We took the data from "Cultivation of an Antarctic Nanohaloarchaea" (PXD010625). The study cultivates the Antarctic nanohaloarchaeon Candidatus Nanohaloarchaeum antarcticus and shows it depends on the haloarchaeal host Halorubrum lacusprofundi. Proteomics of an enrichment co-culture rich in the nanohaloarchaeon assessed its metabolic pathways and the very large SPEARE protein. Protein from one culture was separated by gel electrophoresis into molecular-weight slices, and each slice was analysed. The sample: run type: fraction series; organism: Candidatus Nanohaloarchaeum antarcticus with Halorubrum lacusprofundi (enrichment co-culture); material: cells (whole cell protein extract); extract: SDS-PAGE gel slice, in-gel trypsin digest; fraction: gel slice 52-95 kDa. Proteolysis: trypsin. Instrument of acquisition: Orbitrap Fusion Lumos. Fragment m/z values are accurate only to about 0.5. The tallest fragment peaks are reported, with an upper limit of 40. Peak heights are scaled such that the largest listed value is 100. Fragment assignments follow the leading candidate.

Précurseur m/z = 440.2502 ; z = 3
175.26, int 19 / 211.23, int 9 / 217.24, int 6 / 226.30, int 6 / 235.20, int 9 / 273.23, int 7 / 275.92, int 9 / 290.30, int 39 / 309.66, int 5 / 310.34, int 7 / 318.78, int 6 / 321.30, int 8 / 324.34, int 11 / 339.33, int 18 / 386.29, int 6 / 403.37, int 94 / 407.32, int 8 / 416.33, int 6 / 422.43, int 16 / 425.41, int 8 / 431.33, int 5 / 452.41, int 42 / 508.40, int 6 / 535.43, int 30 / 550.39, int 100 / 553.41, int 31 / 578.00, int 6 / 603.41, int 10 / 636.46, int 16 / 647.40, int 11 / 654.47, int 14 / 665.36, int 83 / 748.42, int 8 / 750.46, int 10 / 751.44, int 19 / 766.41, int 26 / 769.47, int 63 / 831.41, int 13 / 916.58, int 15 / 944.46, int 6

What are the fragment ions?
175.26 -> y1 +R, 290.30 -> y2 +D, 403.37 -> y3 +L, 550.39 -> y4 +F, 275.92 -> y4^2, 665.36 -> y5 +D, 766.41 -> y6 +T, 226.30 -> b2 +KP, 339.33 -> b3 +L, 452.41 -> b4 +L, 553.41 -> b5 +T, 654.47 -> b6 +T, 769.47 -> b7 +D, 916.58 -> b8 +F, 273.23 -> y2-NH3, 386.29 -> y3-NH3, 647.40 -> y5-H2O, 324.34 -> y5-H2O^2, 748.42 -> y6-H2O, 425.41 -> y7-H2O^2, 321.30 -> b3-H2O, 535.43 -> b5-H2O, 636.46 -> b6-H2O, 318.78 -> b6-H2O^2, 751.44 -> b7-H2O

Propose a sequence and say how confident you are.
KPLLTTDFLDR
Match confidence: 0.99